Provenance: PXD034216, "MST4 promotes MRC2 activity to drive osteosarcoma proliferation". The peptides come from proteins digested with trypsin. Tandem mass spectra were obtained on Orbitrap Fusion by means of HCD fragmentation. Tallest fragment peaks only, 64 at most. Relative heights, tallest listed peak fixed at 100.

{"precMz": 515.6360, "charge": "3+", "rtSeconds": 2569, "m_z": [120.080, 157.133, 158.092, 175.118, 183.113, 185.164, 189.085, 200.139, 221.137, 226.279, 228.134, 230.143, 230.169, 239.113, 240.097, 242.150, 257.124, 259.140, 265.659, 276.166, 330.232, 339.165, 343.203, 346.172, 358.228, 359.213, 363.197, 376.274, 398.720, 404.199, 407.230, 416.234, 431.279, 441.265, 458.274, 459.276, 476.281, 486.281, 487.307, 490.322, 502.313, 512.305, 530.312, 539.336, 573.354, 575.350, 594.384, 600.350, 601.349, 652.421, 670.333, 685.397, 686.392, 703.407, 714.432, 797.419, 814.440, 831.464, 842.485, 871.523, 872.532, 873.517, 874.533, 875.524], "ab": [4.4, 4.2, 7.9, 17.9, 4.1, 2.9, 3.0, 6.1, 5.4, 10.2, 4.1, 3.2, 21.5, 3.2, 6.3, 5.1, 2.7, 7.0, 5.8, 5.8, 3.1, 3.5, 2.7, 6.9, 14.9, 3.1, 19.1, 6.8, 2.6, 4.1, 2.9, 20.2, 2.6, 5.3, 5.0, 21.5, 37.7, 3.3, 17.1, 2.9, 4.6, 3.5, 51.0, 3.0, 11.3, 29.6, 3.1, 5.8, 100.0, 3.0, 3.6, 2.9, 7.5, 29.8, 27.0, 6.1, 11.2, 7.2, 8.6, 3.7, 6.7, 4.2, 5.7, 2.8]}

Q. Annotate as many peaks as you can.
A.
175.118 → y1 +R
276.166 → y2 +T
363.197 → y3 +S
476.281 → y4 +L
575.350 → y5 +V
703.407 → y6 +Q
831.464 → y7 +Q
416.234 → y7^2+
358.228 → b1 +[+229.1629]-Q
459.276 → b2 +T
530.312 → b3 +A
601.349 → b4 +A
714.432 → b5 +L
842.485 → b6 +Q
158.092 → y1-NH3
259.140 → y2-NH3
346.172 → y3-NH3
458.274 → y4-H2O
685.397 → y6-H2O
343.203 → y6-H2O^2+
814.440 → y7-NH3
407.230 → y7-H2O^2+
441.265 → b2-H2O
512.305 → b3-H2O
330.232 → a1
431.279 → a2
502.313 → a3
573.354 → a4
189.085 → int. ST
200.139 → int. QV-CO
228.134 → int. QV
242.150 → int. LQ
257.124 → int. QQ
230.169 → whole tag

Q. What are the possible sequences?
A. {"[+229.1629]-QTAALQQVLSTR": "99%"}

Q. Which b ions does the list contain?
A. b1, b2, b3, b4, b5 and b6.

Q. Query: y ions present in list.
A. y1, y2, y3, y4, y5, y6 and y7.

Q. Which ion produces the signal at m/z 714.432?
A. Assignment for m/z 714.432: b5, i.e. the first 5 residues (QTAAL), charge 1+.